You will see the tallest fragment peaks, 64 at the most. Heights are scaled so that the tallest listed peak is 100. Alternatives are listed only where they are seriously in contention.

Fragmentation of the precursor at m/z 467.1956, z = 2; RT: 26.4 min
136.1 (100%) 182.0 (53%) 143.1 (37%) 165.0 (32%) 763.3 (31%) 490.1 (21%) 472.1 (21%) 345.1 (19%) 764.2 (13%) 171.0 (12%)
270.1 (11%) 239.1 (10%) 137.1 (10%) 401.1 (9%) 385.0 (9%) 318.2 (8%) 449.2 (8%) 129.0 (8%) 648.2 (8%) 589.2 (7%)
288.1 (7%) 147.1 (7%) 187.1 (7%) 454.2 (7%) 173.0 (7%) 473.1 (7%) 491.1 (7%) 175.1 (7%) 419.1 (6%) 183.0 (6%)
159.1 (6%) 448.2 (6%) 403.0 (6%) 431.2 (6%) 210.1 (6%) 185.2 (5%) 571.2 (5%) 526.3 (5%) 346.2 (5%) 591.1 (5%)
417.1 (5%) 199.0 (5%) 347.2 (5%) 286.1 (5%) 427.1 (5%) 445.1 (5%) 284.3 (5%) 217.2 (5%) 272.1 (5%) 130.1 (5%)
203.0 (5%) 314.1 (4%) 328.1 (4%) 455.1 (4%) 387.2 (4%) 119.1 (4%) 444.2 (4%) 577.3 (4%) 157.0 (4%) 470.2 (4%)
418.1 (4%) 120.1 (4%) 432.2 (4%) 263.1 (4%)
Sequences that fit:
1. SDDTAVYY (0.99)
Modifications: none
Error: +0.3 ppm
Bond coverage: 6 of 7
Cleavage: one end was not made by the enzyme
Order not fixed by the main ion series: S1-D2
Peak annotations:
136.1 (100%)[imm(Y)] 182.0 (53%)[y1] 143.1 (37%)[?] 165.0 (32%)[y1-NH3 or y2-NH3^2] 763.3 (31%)[?] 490.1 (21%)[b5] 472.1 (21%)[b5-H2O] 345.1 (19%)[y2] 764.2 (13%)[?] 171.0 (12%)[?]
270.1 (11%)[?] 239.1 (10%)[?] 137.1 (10%)[?] 401.1 (9%)[b4-H2O] 385.0 (9%)[?] 318.2 (8%)[b3] 449.2 (8%)[?] 129.0 (8%)[?] 648.2 (8%)[?] 589.2 (7%)[b6]
288.1 (7%)[?] 147.1 (7%)[?] 187.1 (7%)[?] 454.2 (7%)[?] 173.0 (7%)[?] 473.1 (7%)[b5-H2O isotope] 491.1 (7%)[b5 isotope] 175.1 (7%)[a2] 419.1 (6%)[b4] 183.0 (6%)[?]
159.1 (6%)[?] 448.2 (6%)[?] 403.0 (6%)[?] 431.2 (6%)[?] 210.1 (6%)[?] 185.2 (5%)[?] 571.2 (5%)[b6-H2O] 526.3 (5%)[?] 346.2 (5%)[?] 591.1 (5%)[?]
417.1 (5%)[?] 199.0 (5%)[?] 347.2 (5%)[?] 286.1 (5%)[?] 427.1 (5%)[?] 445.1 (5%)[?] 284.3 (5%)[?] 217.2 (5%)[?] 272.1 (5%)[?] 130.1 (5%)[?]
203.0 (5%)[b2] 314.1 (4%)[?] 328.1 (4%)[?] 455.1 (4%)[?] 387.2 (4%)[?] 119.1 (4%)[?] 444.2 (4%)[y3] 577.3 (4%)[?] 157.0 (4%)[?] 470.2 (4%)[?]
418.1 (4%)[?] 120.1 (4%)[?] 432.2 (4%)[?] 263.1 (4%)[?]

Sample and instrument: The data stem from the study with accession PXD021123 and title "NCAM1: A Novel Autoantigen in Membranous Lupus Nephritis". Organism: Homo sapiens. Recorded for this sample: material: frozen kidney biopsy tissue; extract: IgG co-immunoprecipitation (protein G beads). The enzyme used for digestion was trypsin. The instrument in this experiment was Orbitrap Fusion Lumos; ions were fragmented by HCD. Fragments were measured at unit resolution, so match them within 0.5 m/z.